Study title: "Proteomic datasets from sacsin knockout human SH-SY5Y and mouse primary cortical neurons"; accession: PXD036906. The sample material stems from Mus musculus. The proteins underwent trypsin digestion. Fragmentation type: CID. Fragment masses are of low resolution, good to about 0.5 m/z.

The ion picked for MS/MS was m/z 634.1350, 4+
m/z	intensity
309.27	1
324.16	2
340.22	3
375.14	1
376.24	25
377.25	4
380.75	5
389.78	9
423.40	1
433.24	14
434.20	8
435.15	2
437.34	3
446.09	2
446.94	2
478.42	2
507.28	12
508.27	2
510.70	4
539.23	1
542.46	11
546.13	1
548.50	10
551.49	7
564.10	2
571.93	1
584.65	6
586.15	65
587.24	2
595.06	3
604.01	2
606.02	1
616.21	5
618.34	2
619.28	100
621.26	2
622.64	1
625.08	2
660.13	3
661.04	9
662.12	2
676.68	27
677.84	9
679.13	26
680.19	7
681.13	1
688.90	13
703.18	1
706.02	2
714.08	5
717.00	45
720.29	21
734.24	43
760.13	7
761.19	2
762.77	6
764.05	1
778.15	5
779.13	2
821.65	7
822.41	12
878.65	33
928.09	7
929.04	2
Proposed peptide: (tmt)-EVLASHLVQLIPILVN(deam)GMK(tmt)
Match probability: 0.98
Chemical formula: C111[13C]8H203N25[15N]2O30S
Calculated monoisotopic mass: 2532.5119 Da
Bonds covered: 7 of 18
Protein match: Transportin-2 (Tnpo2, Q99LG2)
Position in protein: 289-307
Precursor neutral mass: 2532.511 Da
Identified fragments:
y1: 376.24
y2: 507.28
y4: 679.13
y4^2+: 340.22
y5^2+: 389.78
y8^2+: 551.49
y12^2+: 778.15
b11^2+: 717.00
b13^2+: 822.41
b14^2+: 878.65
b15^2+: 928.09
y1 isotope: 377.25
y2 isotope: 508.27
y4 isotope: 680.19